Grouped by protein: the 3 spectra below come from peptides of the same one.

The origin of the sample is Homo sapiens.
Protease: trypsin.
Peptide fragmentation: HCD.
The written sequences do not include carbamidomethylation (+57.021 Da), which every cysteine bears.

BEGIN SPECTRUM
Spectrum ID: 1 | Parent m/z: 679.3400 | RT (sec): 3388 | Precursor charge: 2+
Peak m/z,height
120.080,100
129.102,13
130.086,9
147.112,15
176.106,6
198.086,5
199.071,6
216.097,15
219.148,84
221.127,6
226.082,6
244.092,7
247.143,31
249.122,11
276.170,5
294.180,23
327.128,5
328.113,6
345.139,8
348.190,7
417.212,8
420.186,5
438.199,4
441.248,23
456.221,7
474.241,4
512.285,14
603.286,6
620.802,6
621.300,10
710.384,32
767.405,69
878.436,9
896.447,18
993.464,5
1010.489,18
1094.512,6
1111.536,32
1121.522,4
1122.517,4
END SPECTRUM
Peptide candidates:
#1 VFTNEGPTAFFK: 99%
What each peak is: 120.08 -> immonium F, 129.10 -> y1-H2O, 130.09 -> y1-NH3, 147.11 -> y1, 198.09 -> int TN-H2O, 216.10 -> int TN, 219.15 -> a2, 221.13 -> int FT-CO, 226.08 -> int NE-H2O, 244.09 -> int NE, 247.14 -> b2, 249.12 -> int FT, 276.17 -> y2-H2O, 294.18 -> y2, 327.13 -> int TNE-H2O, 345.14 -> int TNE, 348.19 -> b3, 417.21 -> int PTAF, 441.25 -> y3, 512.29 -> y4, 620.80 -> y11-H2O++, 710.38 -> y6, 767.41 -> y7, 878.44 -> y8-H2O, 896.45 -> y8, 993.46 -> y9-NH3, 1010.49 -> y9, 1094.51 -> y10-NH3, 1111.54 -> y10

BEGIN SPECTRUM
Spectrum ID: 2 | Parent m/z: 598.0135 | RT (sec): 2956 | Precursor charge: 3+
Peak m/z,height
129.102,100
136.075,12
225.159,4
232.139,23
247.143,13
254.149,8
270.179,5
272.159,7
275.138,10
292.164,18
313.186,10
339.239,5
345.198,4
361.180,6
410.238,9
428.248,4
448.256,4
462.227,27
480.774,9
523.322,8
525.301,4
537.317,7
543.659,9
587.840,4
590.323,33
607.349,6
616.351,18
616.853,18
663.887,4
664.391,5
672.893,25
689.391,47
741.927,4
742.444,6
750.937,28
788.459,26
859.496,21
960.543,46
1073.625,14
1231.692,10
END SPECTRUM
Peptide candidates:
#1 YKGVLGTITAVVKTEGR: 99%
What each peak is: 136.08 -> immonium Y, 232.14 -> y2, 254.15 -> int LGT-H2O, 270.18 -> int GVL, 272.16 -> int LGT, 275.14 -> b2-NH3, 292.16 -> b2, 345.20 -> y6++, 361.18 -> y3, 448.26 -> b4, 462.23 -> y4, 480.77 -> y9++, 537.32 -> y10++, 543.66 -> y16+++, 587.84 -> y11++, 590.32 -> y5, 607.35 -> y12-H2O++, 616.35 -> y12++, 616.85 -> y12++ isotope, 663.89 -> y13-H2O++, 664.39 -> y13-H2O++ isotope, 672.89 -> y13++, 689.39 -> y6, 741.93 -> y15-H2O++, 750.94 -> y15++, 788.46 -> y7, 859.50 -> y8, 960.54 -> y9, 1073.63 -> y10, 1231.69 -> y12

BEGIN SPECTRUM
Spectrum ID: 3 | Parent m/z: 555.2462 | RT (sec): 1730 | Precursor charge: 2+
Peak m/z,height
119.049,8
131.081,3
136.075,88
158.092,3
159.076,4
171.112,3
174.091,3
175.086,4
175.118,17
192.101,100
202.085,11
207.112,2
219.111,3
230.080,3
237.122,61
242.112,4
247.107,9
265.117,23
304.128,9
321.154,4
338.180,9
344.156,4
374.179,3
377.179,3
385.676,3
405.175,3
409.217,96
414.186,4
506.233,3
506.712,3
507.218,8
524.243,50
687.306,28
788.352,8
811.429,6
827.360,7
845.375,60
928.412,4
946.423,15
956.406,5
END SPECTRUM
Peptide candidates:
#1 YTGTYN(+0.98)AYR: 99%
What each peak is: 131.08 -> int TG-CO, 136.08 -> immonium Y, 158.09 -> y1-NH3, 159.08 -> int TG, 175.12 -> y1, 237.12 -> a2, 247.11 -> b2-H2O, 265.12 -> b2, 304.13 -> b3-H2O, 321.15 -> y2-NH3, 338.18 -> y2, 344.16 -> y5++, 385.68 -> y6-H2O++, 405.18 -> b4-H2O, 409.22 -> y3, 414.19 -> y7-H2O++, 506.23 -> y4-H2O, 507.22 -> y4-NH3, 524.24 -> y4, 687.31 -> y5, 788.35 -> y6, 827.36 -> y7-H2O, 845.38 -> y7, 928.41 -> y8-H2O, 946.42 -> y8

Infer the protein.
Mitochondrial brown fat uncoupling protein 1 (UCP1, P25874).

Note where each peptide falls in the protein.
YKGVLGTITAVVKTEGR (55-71), YTGTYNAYR (154-162), VFTNEGPTAFFK (258-269).

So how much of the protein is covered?
Coverage = 38/307 residues = 12%.